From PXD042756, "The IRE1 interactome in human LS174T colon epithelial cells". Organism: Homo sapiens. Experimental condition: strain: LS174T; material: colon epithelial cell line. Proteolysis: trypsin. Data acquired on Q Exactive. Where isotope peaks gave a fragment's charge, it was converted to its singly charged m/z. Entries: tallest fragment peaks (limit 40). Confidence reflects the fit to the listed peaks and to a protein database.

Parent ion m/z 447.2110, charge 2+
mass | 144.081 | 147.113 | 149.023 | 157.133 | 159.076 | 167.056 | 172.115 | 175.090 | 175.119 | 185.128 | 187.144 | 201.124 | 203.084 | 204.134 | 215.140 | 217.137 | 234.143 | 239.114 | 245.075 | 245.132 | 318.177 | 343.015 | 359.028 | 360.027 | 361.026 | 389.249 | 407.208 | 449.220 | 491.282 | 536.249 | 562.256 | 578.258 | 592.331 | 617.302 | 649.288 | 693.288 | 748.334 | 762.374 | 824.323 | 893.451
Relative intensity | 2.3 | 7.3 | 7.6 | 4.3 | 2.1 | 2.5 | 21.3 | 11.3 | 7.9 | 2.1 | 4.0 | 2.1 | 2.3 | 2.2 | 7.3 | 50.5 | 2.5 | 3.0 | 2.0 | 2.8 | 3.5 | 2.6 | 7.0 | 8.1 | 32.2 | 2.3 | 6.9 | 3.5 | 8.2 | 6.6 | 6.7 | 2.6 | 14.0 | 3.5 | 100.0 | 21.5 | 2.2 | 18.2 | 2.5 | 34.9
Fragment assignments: {"y1 +R": 175.119, "y5": 562.256, "y6 +S": 649.288, "y7 +L": 762.374, "b2 +ML": 245.132, "a2": 217.137, "internal TG": 159.076, "internal LS": 201.124}
Candidate peptides:
1) MLSDTGNR: highly likely, 95%
Mods: none; Formula: C34H60N12O14S; Precursor error: +0.2 ppm; Explained intensity: 44%; From protein: Protein S100-A16 (S100A16, Q96FQ6); Residues: 49-56; Species: Homo sapiens; Specificity: one end was not made by the enzyme; Stretches of unproven order: D4-N7